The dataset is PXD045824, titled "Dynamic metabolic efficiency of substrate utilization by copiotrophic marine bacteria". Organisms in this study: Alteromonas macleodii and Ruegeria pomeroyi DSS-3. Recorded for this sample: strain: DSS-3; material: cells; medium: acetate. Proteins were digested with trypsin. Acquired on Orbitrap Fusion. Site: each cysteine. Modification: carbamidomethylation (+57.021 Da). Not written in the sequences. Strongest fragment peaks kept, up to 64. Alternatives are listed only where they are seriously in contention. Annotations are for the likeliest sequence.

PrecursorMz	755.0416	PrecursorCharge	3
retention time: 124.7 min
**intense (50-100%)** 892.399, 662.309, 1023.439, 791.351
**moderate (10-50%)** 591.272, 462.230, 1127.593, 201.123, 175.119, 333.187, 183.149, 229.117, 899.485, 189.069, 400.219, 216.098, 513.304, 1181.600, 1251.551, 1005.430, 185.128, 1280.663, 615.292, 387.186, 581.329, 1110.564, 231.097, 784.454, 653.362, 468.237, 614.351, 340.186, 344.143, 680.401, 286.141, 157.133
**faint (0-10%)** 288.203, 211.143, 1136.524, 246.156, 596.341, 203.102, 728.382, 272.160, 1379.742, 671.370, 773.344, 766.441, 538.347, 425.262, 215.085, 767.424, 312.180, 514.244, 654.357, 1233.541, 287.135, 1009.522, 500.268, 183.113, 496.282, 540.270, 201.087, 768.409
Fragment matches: 157.133 a2+, 175.119 y1+, 185.128 b2+, 201.087 int EA, 201.123 int LD-CO, 203.102 int TE-CO, 216.098 int SQ, 229.117 int LD, 231.097 int TE, 246.156 y2+, 272.160 b3+, 286.141 int GLD, 287.135 y5-H2O++, 333.187 y3+, 344.143 int DID, 387.186 int TGLD, 400.219 b4+, 462.230 y4+, 513.304 b5+, 591.272 y5+, 596.341 b6-H2O+, 614.351 b6+, 653.362 b7-H2O+, 662.309 y6+, 671.370 b7+, 766.441 b8-H2O+, 767.424 b8-NH3+, 773.344 y7-H2O+, 784.454 b8+, 791.351 y7+, 892.399 y8+, 899.485 b9+, 1005.430 y9-H2O+, 1023.439 y9+, 1110.564 b11-NH3+, 1127.593 b11+, 1136.524 y10+, 1233.541 y11-H2O+, 1251.551 y11+
Likeliest peptide: LASQLTGLDIDIMTEAEESAR
Certainty: confident, 99%
Mods: none
Molecular formula: C94H159N25O37S
Theoretical neutral mass: 2262.1049 Da
Precursor error: -0.9 ppm
Cleavages seen: 19 of 20
Taxon: Ruegeria pomeroyi
Precursor neutral mass: 2262.103 Da
Probably mixed in: MGLPIEQLVVATNQNDILHR, charge 3, m/z 754.41; its peaks: 189.069 b2+, 425.262 y3+, 538.347 y4+, 1009.522 y8+, 1181.600 y10+, 1280.663 y11+, 1379.742 y12+